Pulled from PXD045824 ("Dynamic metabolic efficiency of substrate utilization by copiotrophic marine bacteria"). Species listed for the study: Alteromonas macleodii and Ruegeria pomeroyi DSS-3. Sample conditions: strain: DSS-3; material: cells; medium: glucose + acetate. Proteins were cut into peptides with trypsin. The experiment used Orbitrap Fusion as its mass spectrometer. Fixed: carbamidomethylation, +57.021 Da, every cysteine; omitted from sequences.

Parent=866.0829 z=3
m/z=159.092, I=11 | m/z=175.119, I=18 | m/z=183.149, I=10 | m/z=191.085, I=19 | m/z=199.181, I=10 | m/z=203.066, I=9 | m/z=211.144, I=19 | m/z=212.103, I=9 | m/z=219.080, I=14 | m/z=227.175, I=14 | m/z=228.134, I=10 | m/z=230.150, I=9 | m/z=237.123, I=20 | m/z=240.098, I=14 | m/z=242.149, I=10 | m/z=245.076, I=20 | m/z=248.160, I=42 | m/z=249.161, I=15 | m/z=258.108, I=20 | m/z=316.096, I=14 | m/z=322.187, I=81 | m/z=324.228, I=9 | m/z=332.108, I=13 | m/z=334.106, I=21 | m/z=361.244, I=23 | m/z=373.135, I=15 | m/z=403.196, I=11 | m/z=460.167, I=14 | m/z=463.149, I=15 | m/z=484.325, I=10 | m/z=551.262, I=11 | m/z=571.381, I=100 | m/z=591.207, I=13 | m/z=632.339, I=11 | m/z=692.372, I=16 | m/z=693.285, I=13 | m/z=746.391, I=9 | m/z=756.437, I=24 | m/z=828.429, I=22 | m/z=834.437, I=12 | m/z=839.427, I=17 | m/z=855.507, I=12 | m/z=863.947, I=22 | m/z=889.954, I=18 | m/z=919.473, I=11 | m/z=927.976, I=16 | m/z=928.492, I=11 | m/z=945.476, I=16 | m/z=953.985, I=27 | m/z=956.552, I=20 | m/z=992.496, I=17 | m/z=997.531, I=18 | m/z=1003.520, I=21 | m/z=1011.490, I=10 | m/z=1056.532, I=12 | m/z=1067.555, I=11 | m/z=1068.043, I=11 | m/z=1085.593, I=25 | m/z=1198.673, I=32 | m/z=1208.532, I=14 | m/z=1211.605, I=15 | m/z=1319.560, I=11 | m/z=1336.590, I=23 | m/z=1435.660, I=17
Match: MSDEQVQTWLDNRGYSDPLLTK 0.99
Modifications: none; Calculated monoisotopic mass: 2595.2275 Da; Share of listed intensity explained: 41%; Bond coverage: 12 of 21
Fragment matches:
248.16,y2
361.24,y3
571.38,y5
632.34,y11(2+)
746.39,y13(2+)
839.43,y14(2+)
889.95,y15(2+)
953.99,y16(2+)
1003.52,y17(2+)
1067.56,y18(2+)
219.08,b2
334.11,b3
463.15,b4
591.21,b5
230.15,y2-18
919.47,y8-17
945.48,y16-17(2+)
316.10,b3-18
191.09,a2
324.23,internal PLL
332.11,internal SDE
373.14,internal DEQ
460.17,internal SDEQ
159.09,immonium W
Probably co-isolated: LYGSILETVGNTPVIR [z=2] - y1 175.12, y4 484.33, y7 756.44, y8 855.51, y9 956.55, y10 1085.59, y11 1198.67